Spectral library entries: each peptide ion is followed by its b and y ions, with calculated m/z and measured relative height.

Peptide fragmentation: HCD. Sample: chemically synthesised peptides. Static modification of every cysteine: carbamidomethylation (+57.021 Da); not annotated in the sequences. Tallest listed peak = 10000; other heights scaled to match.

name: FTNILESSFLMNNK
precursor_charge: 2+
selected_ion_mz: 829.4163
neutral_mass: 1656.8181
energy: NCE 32
mz: [147.113,249.123,363.166,375.199,476.250,506.239,619.323,853.424,940.456,1069.498,1182.582,1409.709]
intensity: [2747,2605,8950,3748,4033,6294,3411,2133,5845,8618,10000,2607]
ann: ["y1","b2","b3","y3","b4","y4","y5","y7","y8","y9","y10","y12"]

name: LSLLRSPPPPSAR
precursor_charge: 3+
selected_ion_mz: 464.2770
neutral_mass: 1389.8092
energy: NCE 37
mz: [175.119,201.123,215.624,246.156,264.150,292.200,312.677,314.207,335.716,361.203,384.242,427.292,430.241,432.769,482.770,527.294,539.312,583.393,595.854,624.346,639.370,670.425,721.399,767.477,808.431,864.530]
intensity: [3555,3115,164,452,701,184,762,603,230,531,915,363,9810,317,506,10000,1720,1021,4368,3767,9570,2424,2585,178,1685,102]
ann: ["y1","b2","y4²⁺","y2","y5²⁺","b5²⁺","y6²⁺","b3","b6²⁺","y7²⁺","b7²⁺","b4","y4","b8²⁺","y9²⁺","y5","y10²⁺","b5","y11²⁺","y6","y12²⁺","b6","y7","b7","y8","b8"]

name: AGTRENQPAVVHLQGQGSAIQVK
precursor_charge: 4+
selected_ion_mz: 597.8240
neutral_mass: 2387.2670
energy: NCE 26
mz: [129.066,147.113,246.181,315.154,374.240,379.183,427.709,463.228,487.324,508.280,515.257,520.274,544.646,558.361,629.300,630.826,633.352,645.393,682.886,702.414,720.394,732.420,754.077,757.359,767.939,773.084,779.908,816.465,843.937,887.495,1015.553,1128.637,1265.696]
intensity: [294,339,320,796,368,2600,550,398,484,283,306,188,3137,586,1542,307,675,468,655,1334,210,2404,367,3098,1683,489,274,10000,251,723,406,395,220]
ann: ["b2","y1","y2","b6²⁺","y3","b7²⁺","b8²⁺","b9²⁺","y4","y10²⁺","b5","b15³⁺","y16³⁺","y5","b6","b12²⁺","y12²⁺","y6","y13²⁺","y7","y20³⁺","y14²⁺","y21³⁺","b7","y15²⁺","y22³⁺","b15²⁺","y16²⁺","b16²⁺","y9","y10","y11","y12"]

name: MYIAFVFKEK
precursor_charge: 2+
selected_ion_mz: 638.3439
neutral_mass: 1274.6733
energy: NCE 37
mz: [147.113,295.111,399.231,404.250,408.195,434.750,479.232,491.292,551.319,650.387,797.456,868.493,981.577,1144.640]
intensity: [1481,10000,225,3376,1727,218,369,250,4827,2455,3223,6323,3064,804]
ann: ["y1","b2","y6²⁺","y3","b3","y7²⁺","b4","y8²⁺","y4","y5","y6","y7","y8","y9"]

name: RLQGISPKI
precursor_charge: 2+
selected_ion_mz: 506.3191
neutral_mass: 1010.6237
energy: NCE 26
mz: [132.102,260.197,270.192,284.682,328.198,357.250,376.724,398.251,440.772,444.282,455.272,568.357,614.387,655.389,742.446,752.441,855.530,880.536]
intensity: [242,506,98,75,510,2720,311,276,677,947,187,3245,104,10000,42,118,56,504]
ann: ["y1","y2","b2","b5²⁺","b6²⁺","y3","b7²⁺","b3","b8²⁺","y4","b4","b5","y6","b6","y7","b7","y8","b8"]